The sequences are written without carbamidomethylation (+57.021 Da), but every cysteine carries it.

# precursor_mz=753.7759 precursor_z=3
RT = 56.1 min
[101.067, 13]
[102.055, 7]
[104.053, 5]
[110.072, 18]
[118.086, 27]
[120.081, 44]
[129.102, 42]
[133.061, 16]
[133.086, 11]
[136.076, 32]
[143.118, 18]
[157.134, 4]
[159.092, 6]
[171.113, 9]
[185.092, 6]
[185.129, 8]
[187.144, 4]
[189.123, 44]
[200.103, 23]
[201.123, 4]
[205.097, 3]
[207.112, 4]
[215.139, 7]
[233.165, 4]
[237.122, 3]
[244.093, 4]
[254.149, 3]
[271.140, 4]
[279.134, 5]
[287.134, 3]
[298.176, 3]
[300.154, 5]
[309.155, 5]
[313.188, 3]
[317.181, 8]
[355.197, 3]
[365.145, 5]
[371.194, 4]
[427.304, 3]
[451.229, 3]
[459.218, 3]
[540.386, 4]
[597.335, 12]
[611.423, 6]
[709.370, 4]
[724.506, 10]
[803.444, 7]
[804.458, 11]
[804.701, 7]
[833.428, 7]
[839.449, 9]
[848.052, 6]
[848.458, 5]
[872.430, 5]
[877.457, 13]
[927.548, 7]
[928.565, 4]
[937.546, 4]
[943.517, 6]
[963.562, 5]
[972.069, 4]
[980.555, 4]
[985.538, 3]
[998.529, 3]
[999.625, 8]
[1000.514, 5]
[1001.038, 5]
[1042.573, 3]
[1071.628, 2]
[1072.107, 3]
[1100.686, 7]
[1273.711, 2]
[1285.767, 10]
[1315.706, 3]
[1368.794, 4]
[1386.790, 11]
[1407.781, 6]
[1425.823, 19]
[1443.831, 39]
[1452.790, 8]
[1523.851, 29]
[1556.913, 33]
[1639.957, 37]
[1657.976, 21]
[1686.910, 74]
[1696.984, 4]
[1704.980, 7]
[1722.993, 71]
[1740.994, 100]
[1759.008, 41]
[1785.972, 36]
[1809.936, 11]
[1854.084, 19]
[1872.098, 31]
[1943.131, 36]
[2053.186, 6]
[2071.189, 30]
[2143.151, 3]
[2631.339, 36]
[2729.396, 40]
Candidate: AVKKIAIFGATGQTGLTTLAQAV - 99%
Modifications: none
Elemental formula: C102H175N27O30
Calculated mass: 2258.2998 Da
Mass error: +2.7 ppm
Cleavages seen: 16 of 22
Order not fixed by the main ion series: A1-V2, F8-A10, G12-Q13, T14-G15
Peak identities: y1 at 118.09 | immonium F at 120.08 | a2 at 143.12 | int(IA-28) at 157.13 | b2 at 171.11 | int(IA) at 185.13 | int(LT-28) at 187.14 | y2 at 189.12 | int(AQ) at 200.10 | int(FG) at 205.10 | int(LT) at 215.14 | int(AQA) at 271.14 | int(TGQ) at 287.13 | y3-17 at 300.15 | int(LAQ) at 313.19 | y3 at 317.18 | y4-17 at 371.19 | b4 at 427.30 | b5 at 540.39 | b6 at 611.42 | b7 at 724.51 | b19-18(2+) at 927.55 | b20-17(2+) at 963.56 | b20(2+) at 972.07 | b10 at 999.63 | b11 at 1100.69 | b13 at 1285.77 | b14-18 at 1368.79 | b15-18 at 1425.82 | b15 at 1443.83 | b16 at 1556.91 | b17-18 at 1639.96 | b17 at 1657.98 | b18-18 at 1740.99 | b18 at 1759.01 | b19-18 at 1854.08 | b19 at 1872.10 | b20 at 1943.13 | b21-18 at 2053.19 | b21 at 2071.19

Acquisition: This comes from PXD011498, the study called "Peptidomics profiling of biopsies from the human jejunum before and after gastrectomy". The biological source of the sample is Homo sapiens. Sample conditions: material: jejunum biopsy tissue; extract: peptides, guanidine HCl homogenate, acetonitrile precipitation, HLB solid phase extraction, reduced and alkylated. Peptides analyzed as is, no protease digest. The instrument was Q Exactive.